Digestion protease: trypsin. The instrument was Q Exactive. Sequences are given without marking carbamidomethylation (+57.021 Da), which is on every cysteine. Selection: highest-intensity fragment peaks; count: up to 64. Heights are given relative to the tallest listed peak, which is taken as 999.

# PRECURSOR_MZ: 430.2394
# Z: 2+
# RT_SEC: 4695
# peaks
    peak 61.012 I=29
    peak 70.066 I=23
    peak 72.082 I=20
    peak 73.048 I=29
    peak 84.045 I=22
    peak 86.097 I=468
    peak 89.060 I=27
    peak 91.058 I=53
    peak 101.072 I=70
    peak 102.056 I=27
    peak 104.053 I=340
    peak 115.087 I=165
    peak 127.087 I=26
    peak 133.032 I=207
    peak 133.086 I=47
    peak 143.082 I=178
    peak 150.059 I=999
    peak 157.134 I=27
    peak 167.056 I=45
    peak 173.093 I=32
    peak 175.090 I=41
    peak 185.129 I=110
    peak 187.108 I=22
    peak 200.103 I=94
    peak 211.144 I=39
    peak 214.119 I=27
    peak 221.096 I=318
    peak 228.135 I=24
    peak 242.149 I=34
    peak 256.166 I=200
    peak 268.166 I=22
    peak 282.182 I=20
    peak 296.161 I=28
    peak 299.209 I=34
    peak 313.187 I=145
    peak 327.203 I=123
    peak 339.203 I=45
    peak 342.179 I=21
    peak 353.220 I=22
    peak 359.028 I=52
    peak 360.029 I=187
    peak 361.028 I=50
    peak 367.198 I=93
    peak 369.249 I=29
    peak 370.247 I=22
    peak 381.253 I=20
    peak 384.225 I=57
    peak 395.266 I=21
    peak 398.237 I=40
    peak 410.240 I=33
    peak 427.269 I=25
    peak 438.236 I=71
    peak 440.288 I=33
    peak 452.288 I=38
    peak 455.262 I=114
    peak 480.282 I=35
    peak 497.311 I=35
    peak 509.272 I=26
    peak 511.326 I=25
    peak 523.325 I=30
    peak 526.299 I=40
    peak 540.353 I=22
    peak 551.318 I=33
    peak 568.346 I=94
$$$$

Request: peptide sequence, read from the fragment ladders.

The precursor is at m/z 430.2394, its charge is 2+, and its neutral mass is 858.464 Da.

b ladder from the N-terminus, baseline proton = 1.007:
b2 143.082: +142.075 = perhaps A + A
b3 256.166: +113.084 = L/I
b4 327.203: +71.037 = A
b5 455.262: +128.059 = Q
b6 568.346: +113.084 = L/I
Remaining mass between the last b ion and MH+ - H2O: 273.11 = a mass that would fit C(+57.02) + L/I, or S + W

Putting the steps together: <142.075>LAQL<273.11>. This is not a full sequence. Mass does not tell L from I, so L stands for either.

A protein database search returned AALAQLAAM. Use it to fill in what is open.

142.075 Da is AA, whose residues add up to 142.074.
273.11 Da is AAM, whose residues add up to 273.115.
Whole peptide: calculated 858.463 Da, measured 858.464.

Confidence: almost certain
Identified fragments: 84.05 imm(Q-NH3), 86.10 imm(L/I), 101.07 imm(Q), 104.05 imm(M), 115.09 a2, 143.08 b2, 150.06 y1, 157.13 internal AL-CO, 185.13 internal AL, 200.10 internal AQ, 221.10 y2, 242.15 internal QL, 256.17 b3, 299.21 a4, 313.19 internal LAQ, 327.20 b4, 384.23 internal ALAQ, 427.27 a5, 438.24 b5-NH3, 455.26 b5, 540.35 a6, 551.32 b6-NH3, 568.35 b6